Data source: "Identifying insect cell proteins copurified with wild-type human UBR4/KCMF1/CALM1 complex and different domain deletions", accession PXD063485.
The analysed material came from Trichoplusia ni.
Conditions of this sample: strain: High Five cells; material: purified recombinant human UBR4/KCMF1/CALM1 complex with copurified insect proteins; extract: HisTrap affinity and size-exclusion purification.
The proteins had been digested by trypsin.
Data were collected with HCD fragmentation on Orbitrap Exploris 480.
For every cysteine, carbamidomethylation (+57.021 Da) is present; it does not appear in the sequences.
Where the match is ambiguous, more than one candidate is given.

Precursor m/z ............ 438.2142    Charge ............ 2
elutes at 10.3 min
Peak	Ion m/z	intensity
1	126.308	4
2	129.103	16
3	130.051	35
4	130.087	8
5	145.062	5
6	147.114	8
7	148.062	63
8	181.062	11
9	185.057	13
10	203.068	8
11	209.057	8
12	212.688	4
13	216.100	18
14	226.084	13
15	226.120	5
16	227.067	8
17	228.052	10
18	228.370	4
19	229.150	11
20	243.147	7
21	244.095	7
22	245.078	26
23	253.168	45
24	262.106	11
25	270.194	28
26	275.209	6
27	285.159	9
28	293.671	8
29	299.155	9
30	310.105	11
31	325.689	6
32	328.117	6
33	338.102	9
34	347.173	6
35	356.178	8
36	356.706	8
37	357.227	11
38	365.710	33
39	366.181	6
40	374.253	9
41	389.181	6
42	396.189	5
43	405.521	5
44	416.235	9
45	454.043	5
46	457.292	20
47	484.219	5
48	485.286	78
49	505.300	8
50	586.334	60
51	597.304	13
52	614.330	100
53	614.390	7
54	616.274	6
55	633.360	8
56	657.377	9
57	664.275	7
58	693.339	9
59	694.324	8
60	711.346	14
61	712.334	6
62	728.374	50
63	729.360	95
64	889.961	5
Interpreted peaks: y1 +E = 148.062 | y2 +N = 262.106 | b2 +LR = 270.194 | b3 +S = 357.227 | b4 +Q = 485.286 | b4^2 = 243.147 | b5 +E = 614.330 | b6 +N = 728.374 | y1-H2O = 130.051 | y2-H2O = 244.095 | y2-NH3 = 245.078 | b2-NH3 = 253.168 | b5-NH3 = 597.304 | b5-NH3^2 = 299.155 | b6-NH3 = 711.346 | b6-NH3^2 = 356.178 | a4 = 457.292 | a5 = 586.334 | int(SQ) = 216.100
Proposed peptides:
#1 LRSQENE, probability 0.98
Mods: none
Backbone bonds with an ion: 5 of 6
Source protein: 60S ribosomal protein L32 (LOC113505587, A0A7E5WVI9)
Protein's organism: Trichoplusia ni
Neutral mass: 874.414 Da
Order taken from the database: L1-R2